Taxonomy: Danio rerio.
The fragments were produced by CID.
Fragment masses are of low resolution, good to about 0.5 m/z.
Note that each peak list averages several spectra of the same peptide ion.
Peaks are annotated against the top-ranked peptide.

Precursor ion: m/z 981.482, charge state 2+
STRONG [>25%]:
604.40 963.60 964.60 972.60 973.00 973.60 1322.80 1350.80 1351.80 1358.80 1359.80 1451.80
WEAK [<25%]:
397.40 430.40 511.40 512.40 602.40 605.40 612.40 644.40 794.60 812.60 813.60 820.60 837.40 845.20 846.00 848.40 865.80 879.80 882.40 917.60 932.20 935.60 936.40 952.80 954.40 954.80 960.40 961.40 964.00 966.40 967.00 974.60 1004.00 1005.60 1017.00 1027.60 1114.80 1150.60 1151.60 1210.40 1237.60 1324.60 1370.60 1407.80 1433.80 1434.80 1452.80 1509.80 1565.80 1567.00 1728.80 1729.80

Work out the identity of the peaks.
397.40 (y3+ +YSK), 511.40 (y5+ +GG), 612.40 (y6+ +T), 812.60 (y8+ +SL), 1027.60 (y10+ +SQ), 1358.80 (y13+ +PFS), 845.20 (y16++ +SSR), 604.40 (b6+), 848.40 (b8+ +PF), 935.60 (b9+ +S), 1150.60 (b11+ +SQ), 1237.60 (b12+ +S), 1350.80 (b13+ +L), 1451.80 (b14+ +T), 1565.80 (b16+ +GG), 1728.80 (b17+ +Y), 917.60 (b9-H2O+), 1005.60 (b10-NH3+), 1433.80 (b14-H2O+), 820.60 (a8+), 1322.80 (a13+), 972.60 (precursor-H2O++), 605.40 (b6+ isotope), 813.60 (y8+ isotope), 1151.60 (b11+ isotope), 1351.80 (b13+ isotope), 1359.80 (y13+ isotope), 1452.80 (b14+ isotope), 1567.00 (b16+ isotope), 1729.80 (b17+ isotope)

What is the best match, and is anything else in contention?
SVSSSRPFSSQSLTGGYSK, 0.99

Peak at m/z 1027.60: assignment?
The ion at m/z 1027.60 is y10+, corresponding to the last 10 residues (SQSLTGGYSK), charge 1+.

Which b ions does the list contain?
b6, b8, b9, b11, b12, b13, b14, b16 and b17.

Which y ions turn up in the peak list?
y3, y5, y6, y8, y10, y13 and y16.